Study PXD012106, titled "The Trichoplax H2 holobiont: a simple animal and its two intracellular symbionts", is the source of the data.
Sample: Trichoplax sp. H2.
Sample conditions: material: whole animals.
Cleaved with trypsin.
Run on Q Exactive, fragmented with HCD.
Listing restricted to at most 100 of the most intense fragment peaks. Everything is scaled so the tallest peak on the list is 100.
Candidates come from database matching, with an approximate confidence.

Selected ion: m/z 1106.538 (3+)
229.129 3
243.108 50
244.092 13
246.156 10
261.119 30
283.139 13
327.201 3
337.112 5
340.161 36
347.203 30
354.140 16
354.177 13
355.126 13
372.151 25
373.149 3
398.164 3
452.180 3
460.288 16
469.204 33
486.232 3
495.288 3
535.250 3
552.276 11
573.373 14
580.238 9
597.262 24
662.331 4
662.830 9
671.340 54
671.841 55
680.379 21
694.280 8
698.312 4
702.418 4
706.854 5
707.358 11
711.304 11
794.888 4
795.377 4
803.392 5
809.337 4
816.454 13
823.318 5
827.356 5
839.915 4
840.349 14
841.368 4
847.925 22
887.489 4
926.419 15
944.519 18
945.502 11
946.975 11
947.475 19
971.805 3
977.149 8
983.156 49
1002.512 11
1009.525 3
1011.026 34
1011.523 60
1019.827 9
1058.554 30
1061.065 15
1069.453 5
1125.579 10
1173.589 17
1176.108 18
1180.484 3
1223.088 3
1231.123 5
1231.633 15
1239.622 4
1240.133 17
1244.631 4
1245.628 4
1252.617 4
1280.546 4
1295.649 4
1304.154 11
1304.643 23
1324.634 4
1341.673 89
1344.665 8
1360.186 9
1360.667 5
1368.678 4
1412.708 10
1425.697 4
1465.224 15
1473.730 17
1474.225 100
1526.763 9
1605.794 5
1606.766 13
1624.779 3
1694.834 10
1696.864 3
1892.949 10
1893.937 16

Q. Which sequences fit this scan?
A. (+42.01)-SNQPNQEQTEVKPTPANAPADNGANELLTAR
Chance of being right: 95%
Other contenders: none found

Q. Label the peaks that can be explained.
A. y2 246.156; y3 347.203; y4 460.288; y5 573.373; y6 702.418; y7 816.454; y8 887.489; y9 944.519; y10 1058.554; y11 1173.589; y12 1244.631; y13 1341.673; y13^2+ 671.340; y14 1412.708; y14^2+ 706.854; y15 1526.763; y17 1694.834; y17^2+ 847.925; y19 1892.949; y19^2+ 946.975; y20^2+ 1011.026; y24^2+ 1239.622; y25^2+ 1304.154; y28^2+ 1473.730; b2 244.092; b3 372.151; b4 469.204; b6 711.304; b7 840.349; b9 1069.453; y2-17 229.129; y13-17 1324.634; y13-18^2+ 662.331; y13-17^2+ 662.830; y20-17^2+ 1002.512; y24-17^2+ 1231.123; y25-17^2+ 1295.649; y28-17^2+ 1465.224; b3-18 354.140; b3-17 355.126; b4-17 452.180; b6-17 694.280; b7-17 823.318; b10-18 1180.484; b11-17 1280.546; internal NQ 243.108; internal PAN 283.139; internal KPT 327.201; internal NQP 340.161; internal PANA 354.177; internal PADN 398.164; internal PTPANA 552.276; internal PNQEQ 597.262; internal PNQEQT 698.312; y13^2+ 13C 671.841; y19^2+ 13C 947.475; y20^2+ 13C 1011.523; y12 13C 1245.628; y19 13C 1893.937

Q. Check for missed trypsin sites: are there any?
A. Count: 0.

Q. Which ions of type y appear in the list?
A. y2, y3, y4, y5, y6, y7, y8, y9, y10, y11, y12, y13, y14, y15, y17, y19, y20, y24, y25 and y28.

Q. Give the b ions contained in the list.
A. b2, b3, b4, b6, b7 and b9.